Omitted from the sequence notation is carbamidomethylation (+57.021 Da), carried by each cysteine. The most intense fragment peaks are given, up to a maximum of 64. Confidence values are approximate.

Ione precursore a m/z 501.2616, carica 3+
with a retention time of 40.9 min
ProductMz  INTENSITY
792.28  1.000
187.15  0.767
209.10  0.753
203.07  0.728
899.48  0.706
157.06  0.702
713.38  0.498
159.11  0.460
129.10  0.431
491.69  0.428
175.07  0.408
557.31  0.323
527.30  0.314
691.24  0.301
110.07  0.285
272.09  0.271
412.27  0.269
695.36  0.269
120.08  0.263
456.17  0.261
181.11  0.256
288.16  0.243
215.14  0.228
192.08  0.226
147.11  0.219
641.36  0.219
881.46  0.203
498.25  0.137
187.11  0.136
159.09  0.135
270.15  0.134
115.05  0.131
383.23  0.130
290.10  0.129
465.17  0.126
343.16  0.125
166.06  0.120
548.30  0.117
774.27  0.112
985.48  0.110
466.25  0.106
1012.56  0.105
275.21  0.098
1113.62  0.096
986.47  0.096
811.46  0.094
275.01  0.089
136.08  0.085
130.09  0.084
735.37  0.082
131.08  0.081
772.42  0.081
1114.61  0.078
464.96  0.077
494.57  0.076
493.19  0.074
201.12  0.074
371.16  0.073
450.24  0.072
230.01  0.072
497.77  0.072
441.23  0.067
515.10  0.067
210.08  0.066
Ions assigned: 147.11 y1 +K | 275.21 y2 +K | 412.27 y3 +H | 527.30 y4 +N(deam) | 713.38 y5 +W | 899.48 y7 +SV | 450.24 y7++ | 1012.56 y8 +I | 557.31 y9++ +T | 203.07 b2 +SD | 290.10 b3 +S | 129.10 y1-H2O | 130.09 y1-NH3 | 881.46 y7-H2O | 497.77 y8-H2O++ | 548.30 y9-H2O++ | 641.36 y11-H2O++ | 272.09 b3-H2O | 371.16 b4-H2O | 175.07 a2 | 270.15 internal SVT-H2O | 288.16 internal SVT | 110.07 imm(H) | 159.09 imm(W)
Peptide candidates:
* SDSVTISVWN(deam)HKK 99%
PTMs: deamidation on N10 | Share of listed intensity explained: 42% | Protein match: E3 ubiquitin-protein ligase SMURF2 (SMURF2, Q9HAU4) | Neutral mass: 1500.763 Da

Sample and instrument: The sample under study is from Homo sapiens. Proteins were proteolysed with trypsin. These are HCD spectra.